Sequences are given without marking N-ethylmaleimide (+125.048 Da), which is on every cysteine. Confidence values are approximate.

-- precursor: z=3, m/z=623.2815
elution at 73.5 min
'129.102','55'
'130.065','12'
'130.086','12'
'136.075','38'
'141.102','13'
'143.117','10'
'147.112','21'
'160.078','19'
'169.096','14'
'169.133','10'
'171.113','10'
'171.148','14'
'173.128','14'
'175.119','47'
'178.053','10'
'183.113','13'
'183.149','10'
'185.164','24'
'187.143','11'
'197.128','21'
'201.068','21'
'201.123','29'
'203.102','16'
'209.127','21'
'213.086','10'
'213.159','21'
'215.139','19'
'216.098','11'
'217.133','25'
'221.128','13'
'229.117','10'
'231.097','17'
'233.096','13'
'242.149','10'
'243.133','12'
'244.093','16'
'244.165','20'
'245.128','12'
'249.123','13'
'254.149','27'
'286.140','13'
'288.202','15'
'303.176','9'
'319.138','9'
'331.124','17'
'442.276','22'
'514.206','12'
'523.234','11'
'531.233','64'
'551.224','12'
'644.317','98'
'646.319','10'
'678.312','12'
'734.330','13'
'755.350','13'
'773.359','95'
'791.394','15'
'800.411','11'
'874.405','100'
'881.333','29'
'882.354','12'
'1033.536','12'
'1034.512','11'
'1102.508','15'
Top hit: MTNGFSGADLTEICQR (prob. 0.99)
Modified residues: only the fixed ones; Elemental formula: C77H122N22O28S2; Backbone bonds with an ion: 10 of 15; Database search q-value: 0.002; From protein: Transitional endoplasmic reticulum ATPase (Vcp, P46462); Protein positions: 678-693; Organism: Rattus norvegicus; Order not fixed by the main ion series: M1-T2, N3-F5, S6-A8
Fragment matches:
mz,ion
175.119,y1
303.176,y2
531.233,y3
644.317,y4
773.359,y5
874.405,y6
1102.508,y8
233.096,b2
551.224,b5
881.333,b9
514.206,y3-NH3
755.350,y5-H2O
319.138,a3
523.234,a5
216.098,int SGA
244.093,int GAD
331.124,int SGAD

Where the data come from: The sample material stems from Rattus norvegicus. Study of how hyperglycemia affects heart sensitivity to ischemia-reperfusion. Isolated rat hearts were perfused ex vivo with normoglycemic or hyperglycemic Krebs-Henseleit buffer and submitted to ischemia-reperfusion, and cardiac mitochondria were analysed by label-free shotgun proteomics. Recorded for this sample: material: cardiac mitochondria; treatment: ex vivo ischemia-reperfusion; medium: hyperglycemic Krebs-Henseleit buffer. Protein cleavage by trypsin. The mass spectrometer was Q Exactive HF.